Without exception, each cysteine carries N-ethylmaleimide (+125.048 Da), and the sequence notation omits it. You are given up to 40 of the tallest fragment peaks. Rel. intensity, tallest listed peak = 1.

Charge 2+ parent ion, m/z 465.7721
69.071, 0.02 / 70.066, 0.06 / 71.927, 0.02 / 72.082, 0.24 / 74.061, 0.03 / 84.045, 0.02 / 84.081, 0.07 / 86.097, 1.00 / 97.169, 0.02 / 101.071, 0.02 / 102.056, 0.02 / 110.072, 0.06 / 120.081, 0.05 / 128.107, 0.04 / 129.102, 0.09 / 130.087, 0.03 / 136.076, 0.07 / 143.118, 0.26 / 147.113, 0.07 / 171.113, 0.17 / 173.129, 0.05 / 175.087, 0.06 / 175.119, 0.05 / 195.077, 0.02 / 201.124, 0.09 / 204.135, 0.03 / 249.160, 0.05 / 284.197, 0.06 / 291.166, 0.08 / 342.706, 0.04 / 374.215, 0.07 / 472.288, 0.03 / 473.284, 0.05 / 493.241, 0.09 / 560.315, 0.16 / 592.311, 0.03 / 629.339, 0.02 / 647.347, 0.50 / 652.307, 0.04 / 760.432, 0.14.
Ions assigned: imm L/I (86.097) | y6 (647.347) | a2 (143.118) | imm V (72.082) | b2 (171.113) | y5 (560.315) | y7 (760.432) | int. IS (201.124) | y3 (374.215) | b3 (284.197) | y4 (473.284) | y1 (175.119) | int. IS-CO (173.129) | imm Q-NH3 (84.045) | imm Q (101.071) | y6-H2O (629.339)
Best match: GLISSVAQR
Assignment confidence: 0.99
Runners-up: none found
Chemical formula: C39H71N13O13
Precursor mass error: +0.2 ppm
Intensity explained: 72%
Bonds covered: 6 of 8
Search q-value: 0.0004
Order not shown by the fragments: G1-L2, A7-Q8

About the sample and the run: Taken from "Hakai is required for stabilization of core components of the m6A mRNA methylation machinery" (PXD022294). The biological source of the sample is Drosophila melanogaster. The sample: strain: S2R+; material: cells; genotype: control knockdown (lacZ dsRNA). The protease used was trypsin. Setup: Q Exactive Plus, HCD.